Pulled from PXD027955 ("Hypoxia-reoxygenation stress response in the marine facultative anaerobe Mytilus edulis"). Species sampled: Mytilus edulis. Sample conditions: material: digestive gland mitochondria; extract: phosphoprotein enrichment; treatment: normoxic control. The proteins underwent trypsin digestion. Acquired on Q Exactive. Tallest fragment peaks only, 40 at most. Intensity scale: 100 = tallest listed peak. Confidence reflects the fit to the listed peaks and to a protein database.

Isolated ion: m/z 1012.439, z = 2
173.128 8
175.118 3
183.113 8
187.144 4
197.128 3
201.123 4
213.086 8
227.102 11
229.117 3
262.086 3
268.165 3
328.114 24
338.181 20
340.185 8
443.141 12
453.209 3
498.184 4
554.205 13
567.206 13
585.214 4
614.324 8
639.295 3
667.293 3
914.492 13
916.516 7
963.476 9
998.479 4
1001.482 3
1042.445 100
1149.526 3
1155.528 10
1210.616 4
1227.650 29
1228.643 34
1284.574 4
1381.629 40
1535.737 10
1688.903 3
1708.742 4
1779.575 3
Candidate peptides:
  SLDPDDPEIPFTEDDYR (prob. 99%)
Formula: C88H126N20O35 | Share of listed intensity explained: 63% | Backbone bonds with an ion: 9 of 16 | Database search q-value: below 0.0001 | Protein: Adk (MEDL_53731, A0A8S3U7C8) | Species: Mytilus edulis | Neutral mass: 2022.863 Da
Assignments:
| m/z | ion |
|---|---|
| 175.118 | y1 |
| 338.181 | y2 |
| 453.209 | y3 |
| 1042.445 | y8 |
| 1155.528 | y9 |
| 1284.574 | y10 |
| 1381.629 | y11 |
| 1708.742 | y14 |
| 201.123 | b2 |
| 183.113 | b2-H2O |
| 173.128 | a2 |
| 213.086 | internal DP |
| 227.102 | internal PE |
| 229.117 | internal LD |
| 328.114 | internal DPD |
| 340.185 | internal PEI |
| 443.141 | internal DPDD |
| 554.205 | internal PDDPE |
| 667.293 | internal PDDPEI |